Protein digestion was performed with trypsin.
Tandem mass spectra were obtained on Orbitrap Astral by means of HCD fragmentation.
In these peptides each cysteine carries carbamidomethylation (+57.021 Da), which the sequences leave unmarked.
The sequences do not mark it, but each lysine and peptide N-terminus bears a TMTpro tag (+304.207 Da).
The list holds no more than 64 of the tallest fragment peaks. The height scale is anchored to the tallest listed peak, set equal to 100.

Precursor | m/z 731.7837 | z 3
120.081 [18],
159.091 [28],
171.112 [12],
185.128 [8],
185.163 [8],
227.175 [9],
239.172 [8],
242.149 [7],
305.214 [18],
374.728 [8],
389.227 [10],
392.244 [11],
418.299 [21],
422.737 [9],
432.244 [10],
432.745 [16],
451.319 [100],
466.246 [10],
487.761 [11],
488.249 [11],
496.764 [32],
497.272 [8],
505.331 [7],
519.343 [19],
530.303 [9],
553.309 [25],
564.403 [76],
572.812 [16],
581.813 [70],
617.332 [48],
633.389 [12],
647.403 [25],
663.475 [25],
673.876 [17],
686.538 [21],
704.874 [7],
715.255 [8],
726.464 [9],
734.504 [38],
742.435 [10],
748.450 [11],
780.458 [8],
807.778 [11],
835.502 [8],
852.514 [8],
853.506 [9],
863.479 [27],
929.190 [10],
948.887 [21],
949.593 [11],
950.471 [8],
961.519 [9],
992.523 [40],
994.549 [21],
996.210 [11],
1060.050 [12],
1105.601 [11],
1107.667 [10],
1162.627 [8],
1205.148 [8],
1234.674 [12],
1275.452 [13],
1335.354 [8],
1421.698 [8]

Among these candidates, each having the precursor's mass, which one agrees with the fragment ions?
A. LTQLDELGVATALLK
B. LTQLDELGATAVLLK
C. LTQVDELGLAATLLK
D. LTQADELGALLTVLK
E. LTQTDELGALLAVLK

E, peptide LTQTDELGALLAVLK. Looking at matched b and y ions, we get 5 for A, 5 for B, 5 for C, 6 for D and 12 for E.

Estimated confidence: 99%
Fragment annotation:
internal LGA 242.149
intact tag 305.214
b1 418.299
y1 451.319
b2 519.343
y2 564.403
b3 647.403
y3 663.475
y4 734.504
b4 748.450
b5 863.479
b6 992.523
b7 1105.601
b8 1162.627
Probably co-isolated: SIQFVDWCPTGFK [z=3] - b2 505.331, b3 633.389, b4 780.458, y5 853.506, b6 994.549